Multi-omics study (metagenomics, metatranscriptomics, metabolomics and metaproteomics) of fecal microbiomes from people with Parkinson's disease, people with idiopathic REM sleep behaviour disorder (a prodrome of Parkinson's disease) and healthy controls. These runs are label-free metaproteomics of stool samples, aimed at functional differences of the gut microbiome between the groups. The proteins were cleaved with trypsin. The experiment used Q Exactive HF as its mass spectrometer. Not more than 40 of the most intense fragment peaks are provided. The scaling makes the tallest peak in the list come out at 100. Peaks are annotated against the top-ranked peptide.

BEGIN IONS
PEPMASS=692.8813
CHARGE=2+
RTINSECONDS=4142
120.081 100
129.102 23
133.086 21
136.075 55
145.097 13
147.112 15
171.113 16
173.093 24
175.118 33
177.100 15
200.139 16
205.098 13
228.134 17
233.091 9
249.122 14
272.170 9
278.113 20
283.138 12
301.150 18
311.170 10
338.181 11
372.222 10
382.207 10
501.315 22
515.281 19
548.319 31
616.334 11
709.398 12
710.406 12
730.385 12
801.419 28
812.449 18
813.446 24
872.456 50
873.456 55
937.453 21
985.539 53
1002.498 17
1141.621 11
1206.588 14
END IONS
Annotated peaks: a2 at 145.097, b2 at 173.093, y1 at 175.118, internal AGV at 228.134, b4-18 at 283.138, b4 at 301.150, b5-18 at 382.207, y4 at 501.315, y5 at 616.334, y6 at 730.385, y7 at 801.419, y8 at 872.456, y8 iso1 at 873.456, y9 at 985.539, y11 at 1141.621
Sequence: TAAGVLAANDINVR, probability 99%
Chemical formula: C58H101N19O20 | Calculated monoisotopic mass: 1383.7470 Da | Error: +0.7 ppm | Intensity explained: 41% | Bond coverage: 10 of 13 | Observed mass: 1383.748 Da | Order not fixed by the main ion series: T1-A2, I11-V13